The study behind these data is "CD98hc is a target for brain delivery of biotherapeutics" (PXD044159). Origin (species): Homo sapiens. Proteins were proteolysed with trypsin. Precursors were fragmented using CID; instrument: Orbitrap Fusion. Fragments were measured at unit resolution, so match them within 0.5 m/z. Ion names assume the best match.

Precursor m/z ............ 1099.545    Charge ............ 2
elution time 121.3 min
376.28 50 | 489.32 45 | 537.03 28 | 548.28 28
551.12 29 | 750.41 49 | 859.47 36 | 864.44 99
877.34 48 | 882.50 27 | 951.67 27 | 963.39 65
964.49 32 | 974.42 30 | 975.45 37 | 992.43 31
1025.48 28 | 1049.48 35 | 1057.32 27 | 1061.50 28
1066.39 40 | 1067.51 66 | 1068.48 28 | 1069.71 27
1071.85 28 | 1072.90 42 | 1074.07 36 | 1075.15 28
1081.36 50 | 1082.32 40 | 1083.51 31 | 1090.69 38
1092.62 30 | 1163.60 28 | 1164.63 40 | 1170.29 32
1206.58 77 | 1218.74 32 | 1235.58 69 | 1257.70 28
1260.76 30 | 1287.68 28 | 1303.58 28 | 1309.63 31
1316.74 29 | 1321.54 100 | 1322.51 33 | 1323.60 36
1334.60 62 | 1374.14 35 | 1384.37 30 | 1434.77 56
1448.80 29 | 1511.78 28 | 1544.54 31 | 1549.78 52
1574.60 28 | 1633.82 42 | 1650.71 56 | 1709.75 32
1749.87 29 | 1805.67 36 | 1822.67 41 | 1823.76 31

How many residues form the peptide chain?
Peptide length = 17 residues.

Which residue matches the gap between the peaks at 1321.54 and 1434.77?
Gap 113.23: leucine or isoleucine (L/I), residue mass 113.08.

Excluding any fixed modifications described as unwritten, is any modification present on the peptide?
Yes. Reportable: oxidation on M15 and a TMT 6/10/11-plex tag on K17.

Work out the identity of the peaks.
376.28	y1
489.32	y2
750.41	y4
864.44	y5
963.39	y6
1092.62	y7
1206.58	y8
1321.54	y9
1434.77	y10
1549.78	y11
1650.71	y12
1749.87	y13
975.45	y15^2
548.28	b5
877.34	b8
992.43	b9
1235.58	b11
1334.60	b12
1448.80	b13
1709.75	b15
1822.67	b16
1303.58	y9-H2O
974.42	b9-H2O
1316.74	b12-H2O
1090.69	precursor-H2O^2
964.49	y6 M+1
1322.51	y9 M+1
1823.76	b16 M+1

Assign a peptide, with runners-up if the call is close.
1. TFAEVTDLDNEVNNM(ox)LK(tmt) [99%]

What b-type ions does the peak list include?
b5, b8, b9, b11, b12, b13, b15 and b16.